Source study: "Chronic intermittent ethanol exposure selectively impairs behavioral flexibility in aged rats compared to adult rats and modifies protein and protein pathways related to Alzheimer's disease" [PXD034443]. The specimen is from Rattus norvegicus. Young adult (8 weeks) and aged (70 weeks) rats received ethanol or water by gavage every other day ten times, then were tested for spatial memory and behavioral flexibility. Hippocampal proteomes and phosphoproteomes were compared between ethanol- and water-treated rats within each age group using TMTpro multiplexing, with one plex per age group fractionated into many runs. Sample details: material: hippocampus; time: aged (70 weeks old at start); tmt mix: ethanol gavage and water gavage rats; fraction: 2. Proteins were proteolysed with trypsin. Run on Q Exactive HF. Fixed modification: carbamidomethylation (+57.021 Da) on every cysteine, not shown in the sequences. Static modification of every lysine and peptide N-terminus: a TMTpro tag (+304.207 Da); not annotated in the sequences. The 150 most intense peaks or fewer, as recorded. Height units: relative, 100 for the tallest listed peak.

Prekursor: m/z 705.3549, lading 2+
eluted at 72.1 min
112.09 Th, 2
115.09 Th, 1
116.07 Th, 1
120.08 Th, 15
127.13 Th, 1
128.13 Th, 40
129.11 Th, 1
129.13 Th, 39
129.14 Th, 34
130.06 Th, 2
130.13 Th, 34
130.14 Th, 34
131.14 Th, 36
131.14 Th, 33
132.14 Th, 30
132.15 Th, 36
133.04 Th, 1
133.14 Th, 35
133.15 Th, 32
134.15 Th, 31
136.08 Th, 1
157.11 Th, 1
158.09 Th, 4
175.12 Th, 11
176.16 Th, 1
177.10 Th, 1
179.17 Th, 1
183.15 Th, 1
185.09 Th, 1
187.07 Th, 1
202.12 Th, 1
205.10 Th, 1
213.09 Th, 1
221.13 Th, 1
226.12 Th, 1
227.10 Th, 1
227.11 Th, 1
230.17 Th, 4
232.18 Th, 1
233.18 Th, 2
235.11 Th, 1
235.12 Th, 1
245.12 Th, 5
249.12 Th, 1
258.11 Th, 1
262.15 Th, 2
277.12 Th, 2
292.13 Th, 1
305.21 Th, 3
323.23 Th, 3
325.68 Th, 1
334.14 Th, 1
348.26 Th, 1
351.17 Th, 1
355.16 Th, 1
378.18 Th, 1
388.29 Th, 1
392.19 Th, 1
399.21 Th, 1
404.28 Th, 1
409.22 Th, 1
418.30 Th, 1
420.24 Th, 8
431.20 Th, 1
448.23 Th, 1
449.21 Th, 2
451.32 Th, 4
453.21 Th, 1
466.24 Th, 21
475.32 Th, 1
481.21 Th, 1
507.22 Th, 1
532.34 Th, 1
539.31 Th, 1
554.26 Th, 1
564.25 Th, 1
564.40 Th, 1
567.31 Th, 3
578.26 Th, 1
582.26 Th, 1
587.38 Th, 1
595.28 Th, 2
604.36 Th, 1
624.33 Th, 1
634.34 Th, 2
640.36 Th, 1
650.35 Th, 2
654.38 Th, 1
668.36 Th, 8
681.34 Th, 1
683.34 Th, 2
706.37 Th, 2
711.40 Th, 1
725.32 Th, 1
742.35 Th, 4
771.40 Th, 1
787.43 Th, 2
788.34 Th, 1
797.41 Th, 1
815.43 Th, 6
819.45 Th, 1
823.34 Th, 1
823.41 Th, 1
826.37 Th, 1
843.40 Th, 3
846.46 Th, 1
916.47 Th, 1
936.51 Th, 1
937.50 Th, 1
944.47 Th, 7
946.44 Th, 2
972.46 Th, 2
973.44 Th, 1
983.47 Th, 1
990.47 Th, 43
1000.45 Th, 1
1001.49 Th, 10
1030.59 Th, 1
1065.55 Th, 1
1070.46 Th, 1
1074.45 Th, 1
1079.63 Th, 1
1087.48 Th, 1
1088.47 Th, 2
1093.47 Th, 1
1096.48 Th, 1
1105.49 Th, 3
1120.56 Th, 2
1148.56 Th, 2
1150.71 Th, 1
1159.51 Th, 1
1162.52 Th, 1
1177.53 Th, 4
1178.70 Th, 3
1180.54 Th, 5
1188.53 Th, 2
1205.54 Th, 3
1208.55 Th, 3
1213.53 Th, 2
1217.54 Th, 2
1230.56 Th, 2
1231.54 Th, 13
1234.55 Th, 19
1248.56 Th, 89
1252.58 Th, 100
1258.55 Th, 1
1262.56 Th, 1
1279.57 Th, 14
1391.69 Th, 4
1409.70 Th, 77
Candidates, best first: {"DFTFEGFSR": 0.99}
Modified residues: only the fixed ones
Calculated mass: 1408.6948 Da
Bonds covered: 8 of 8
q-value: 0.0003
From protein: Zyg-11 related, cell cycle regulator (Zer1, A0ABK0LLN4)
Location: 275-283
Neutral mass: 1408.695 Da
Peak annotations:
112.09: R-NH3 immonium
120.08: F immonium
127.13: reporter ion
128.13: reporter ion
129.11: R immonium
129.13: reporter ion
129.14: reporter ion
130.13: reporter ion
130.14: reporter ion
131.14: reporter ion
131.14: reporter ion
132.14: reporter ion
132.15: reporter ion
133.14: reporter ion
133.15: reporter ion
134.15: reporter ion
157.11: y1-H2O+
158.09: y1-NH3+
175.12: y1+
245.12: y2-NH3+
262.15: y2+
292.13: int GFS
305.21: intact tag
334.14: int FEG
392.19: y3-NH3+
409.22: y3+
420.24: b1+
448.23: y4-H2O+
449.21: y4-NH3+
466.24: y4+
481.21: int FEGF
539.31: a2+
567.31: b2+
578.26: y5-NH3+
595.28: y5+
640.36: a3+
650.35: b3-H2O+
668.36: b3+
725.32: y6-NH3+
742.35: y6+
787.43: a4+
797.41: b4-H2O+
815.43: b4+
826.37: y7-NH3+
843.40: y7+
916.47: a5+
944.47: b5+
972.46: y8-H2O+
973.44: y8-NH3+
983.47: b6-H2O+
990.47: y8+
1001.49: b6+
1120.56: a7+
1148.56: b7+
1409.70: prec+